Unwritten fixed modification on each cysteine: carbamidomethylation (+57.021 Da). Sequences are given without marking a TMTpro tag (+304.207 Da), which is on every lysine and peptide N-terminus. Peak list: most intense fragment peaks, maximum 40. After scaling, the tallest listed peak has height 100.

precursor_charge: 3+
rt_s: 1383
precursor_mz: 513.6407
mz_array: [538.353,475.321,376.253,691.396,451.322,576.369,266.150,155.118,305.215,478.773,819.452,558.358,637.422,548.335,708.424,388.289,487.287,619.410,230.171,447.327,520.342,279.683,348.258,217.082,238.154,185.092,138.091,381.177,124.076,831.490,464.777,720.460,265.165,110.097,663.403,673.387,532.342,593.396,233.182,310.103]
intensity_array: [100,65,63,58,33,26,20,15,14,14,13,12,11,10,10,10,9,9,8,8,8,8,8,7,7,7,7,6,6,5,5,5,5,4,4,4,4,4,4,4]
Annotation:
m/z 451.322: y1 +K
m/z 538.353: y2 +S
m/z 637.422: y3 +V
m/z 576.369: b3 +LAS
m/z 691.396: b4 +D
m/z 520.342: y2-H2O
m/z 619.410: y3-H2O
m/z 831.490: y5-NH3
m/z 558.358: b3-H2O
m/z 673.387: b4-H2O
m/z 663.403: a4
m/z 305.215: whole tag
Ranked matches:
1. LASDPNVSK: fairly high
Modified residues: only the fixed ones
Chemical formula: C55[13C]14H117N13[15N]4O21
Precursor mass error: +2.7 ppm
Protein: FERM domain-containing protein 4A (FRMD4A, Q9P2Q2)
Organism: Homo sapiens
Residues whose order the peaks leave open: L1-S3, P5-N6

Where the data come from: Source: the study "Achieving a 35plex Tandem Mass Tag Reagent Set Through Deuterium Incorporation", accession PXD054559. Material from Homo sapiens was analysed. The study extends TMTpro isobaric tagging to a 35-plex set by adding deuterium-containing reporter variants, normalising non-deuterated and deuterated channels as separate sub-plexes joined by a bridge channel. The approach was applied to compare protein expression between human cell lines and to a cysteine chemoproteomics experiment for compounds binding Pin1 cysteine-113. Digested with trypsin. Fragmentation was done with HCD.